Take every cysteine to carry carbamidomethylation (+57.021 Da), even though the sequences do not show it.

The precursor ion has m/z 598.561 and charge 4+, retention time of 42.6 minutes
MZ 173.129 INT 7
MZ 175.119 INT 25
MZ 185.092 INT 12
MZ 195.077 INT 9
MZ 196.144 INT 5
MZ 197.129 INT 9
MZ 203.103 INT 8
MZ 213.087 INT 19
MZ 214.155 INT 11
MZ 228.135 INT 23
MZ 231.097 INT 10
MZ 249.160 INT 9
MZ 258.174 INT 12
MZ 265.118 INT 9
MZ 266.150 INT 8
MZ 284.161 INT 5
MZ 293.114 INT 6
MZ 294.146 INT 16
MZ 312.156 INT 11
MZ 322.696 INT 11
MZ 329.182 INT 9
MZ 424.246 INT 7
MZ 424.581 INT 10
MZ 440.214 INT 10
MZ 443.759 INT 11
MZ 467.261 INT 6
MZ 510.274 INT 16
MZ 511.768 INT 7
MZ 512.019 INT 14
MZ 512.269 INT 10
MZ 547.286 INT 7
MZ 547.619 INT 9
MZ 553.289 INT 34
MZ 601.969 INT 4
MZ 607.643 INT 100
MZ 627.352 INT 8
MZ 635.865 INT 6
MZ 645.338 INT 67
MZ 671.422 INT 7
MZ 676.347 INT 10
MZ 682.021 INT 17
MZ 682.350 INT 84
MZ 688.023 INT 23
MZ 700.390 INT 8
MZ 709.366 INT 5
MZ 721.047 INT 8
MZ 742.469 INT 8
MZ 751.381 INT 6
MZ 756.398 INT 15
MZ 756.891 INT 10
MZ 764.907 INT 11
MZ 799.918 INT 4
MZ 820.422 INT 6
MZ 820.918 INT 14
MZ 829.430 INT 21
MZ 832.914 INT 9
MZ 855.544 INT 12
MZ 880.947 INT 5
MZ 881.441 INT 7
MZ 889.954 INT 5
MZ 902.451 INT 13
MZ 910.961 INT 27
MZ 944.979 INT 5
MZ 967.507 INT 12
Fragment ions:
ion	m/z
y1	175.119
a2	203.103
b2-H2O	213.087
int. VQ	228.135
b2	231.097
y4(2+)	258.174
int. YE-CO	265.118
int. YE	293.114
b3-H2O	312.156
y5(2+)	322.696
int. TVQ	329.182
y10(3+)	424.246
y10(3+)+i	424.581
b4-H2O	440.214
y7(2+)	443.759
y11(3+)	467.261
y12(3+)	510.274
y13(3+)	553.289
y14(3+)	607.643
y5-NH3	627.352
y10(2+)	635.865
y15(3+)	645.338
y16(3+)	688.023
y11(2+)	700.390
y17(3+)	721.047
y6-NH3	756.398
y12(2+)	764.907
y13-H2O(2+)	820.422
y13-NH3(2+)	820.918
y13(2+)	829.430
y14-NH3(2+)	902.451
y14(2+)	910.961
y15(2+)	967.507
Sequence: ETVQLYEEEVRELEEALRR (confidence 99%)
Mods: none; Explained intensity: 63%; Bond coverage: 12 of 18; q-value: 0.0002

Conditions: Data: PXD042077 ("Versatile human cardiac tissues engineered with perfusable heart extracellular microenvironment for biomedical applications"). The sample was prepared from Sus scrofa domesticus. Sample conditions: material: decellularized heart extracellular matrix hydrogel. The protein sample was treated with trypsin for digestion. Data were collected with HCD fragmentation on Q Exactive HF.